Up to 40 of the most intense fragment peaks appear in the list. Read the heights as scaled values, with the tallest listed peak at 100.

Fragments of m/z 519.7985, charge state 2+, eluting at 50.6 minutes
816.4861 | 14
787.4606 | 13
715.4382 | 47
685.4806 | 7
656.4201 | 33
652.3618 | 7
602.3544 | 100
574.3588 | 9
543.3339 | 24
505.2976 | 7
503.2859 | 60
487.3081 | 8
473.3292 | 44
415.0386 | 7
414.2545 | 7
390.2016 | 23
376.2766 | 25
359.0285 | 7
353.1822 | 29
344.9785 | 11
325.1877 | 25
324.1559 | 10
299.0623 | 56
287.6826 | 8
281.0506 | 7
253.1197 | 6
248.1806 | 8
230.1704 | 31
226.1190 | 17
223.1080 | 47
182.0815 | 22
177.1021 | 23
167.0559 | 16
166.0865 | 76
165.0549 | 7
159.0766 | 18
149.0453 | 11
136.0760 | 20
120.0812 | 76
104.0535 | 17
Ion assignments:
120.08 imm F
159.08 internal TG
166.09 y1
223.11 y2
230.17 tag ion
324.16 y3
390.20 b1
503.29 b2
574.36 a3
602.35 b3
715.44 b4
816.49 b5
Peptide call: [TMT6plex]-C[Carbamidomethyl]LVLTGF, probability 99%
Modifications: a TMT 6/10/11-plex tag on the N-terminus and carbamidomethylation on C1
Formula: C45[13C]4H80N9[15N]O12S
Precursor error: +4.0 ppm
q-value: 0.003
Protein match: Synaptic vesicle membrane protein VAT-1 homolog (Vat1, Q3MIE4)
Peptide ends: one end was not made by the enzyme
Order not shown by the fragments: none

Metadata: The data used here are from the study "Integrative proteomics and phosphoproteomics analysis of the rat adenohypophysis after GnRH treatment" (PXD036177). The sample comes from Rattus norvegicus. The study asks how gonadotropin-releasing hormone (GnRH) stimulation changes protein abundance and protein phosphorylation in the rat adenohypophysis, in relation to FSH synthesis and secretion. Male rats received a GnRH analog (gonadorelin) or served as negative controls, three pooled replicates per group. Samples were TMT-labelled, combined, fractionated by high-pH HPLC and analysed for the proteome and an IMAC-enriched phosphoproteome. Enzyme: trypsin. The instrument in this experiment was Q Exactive HF; ions were fragmented by HCD.